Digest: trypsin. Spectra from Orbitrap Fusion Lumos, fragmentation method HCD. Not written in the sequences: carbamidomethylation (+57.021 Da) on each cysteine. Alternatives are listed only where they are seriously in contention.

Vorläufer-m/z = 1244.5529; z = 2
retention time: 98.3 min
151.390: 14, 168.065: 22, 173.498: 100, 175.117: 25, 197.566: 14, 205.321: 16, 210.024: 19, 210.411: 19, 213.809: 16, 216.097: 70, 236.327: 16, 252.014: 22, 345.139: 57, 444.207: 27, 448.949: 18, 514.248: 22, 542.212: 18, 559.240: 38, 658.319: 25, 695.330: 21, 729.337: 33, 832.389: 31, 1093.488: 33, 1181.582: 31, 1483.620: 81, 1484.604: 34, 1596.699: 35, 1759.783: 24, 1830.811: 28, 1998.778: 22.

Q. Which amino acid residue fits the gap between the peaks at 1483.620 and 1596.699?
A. The residue mass of leucine or isoleucine (L/I) is 113.084, which matches the gap of 113.079.

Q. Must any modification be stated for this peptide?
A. No, none.

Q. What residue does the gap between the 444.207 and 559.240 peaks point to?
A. The residue matching the gap of 115.033 is aspartate (D), residue mass 115.027.

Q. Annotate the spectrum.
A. y1 at 175.117, b2 at 216.097, b3 at 345.139, b4 at 444.207, b5-NH3 at 542.212, b5 at 559.240, y5 at 695.330, b7 at 729.337, y6 at 832.389, y9 at 1093.488, y12 at 1483.620, y13 at 1596.699, y14 at 1759.783, y15 at 1830.811

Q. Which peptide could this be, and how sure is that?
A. SQEVDVAYICTESSSHEDYIR
Confidence in the match: 0.99

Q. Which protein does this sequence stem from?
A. Biliverdin reductase A (Blvra, Q9CY64), residues 64 to 84.

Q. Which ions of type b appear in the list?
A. b2, b3, b4, b5 and b7.

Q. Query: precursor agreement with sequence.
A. The m/z calculates to 1244.5503, so the error is +2.1 ppm.

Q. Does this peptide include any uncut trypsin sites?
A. Count: 0.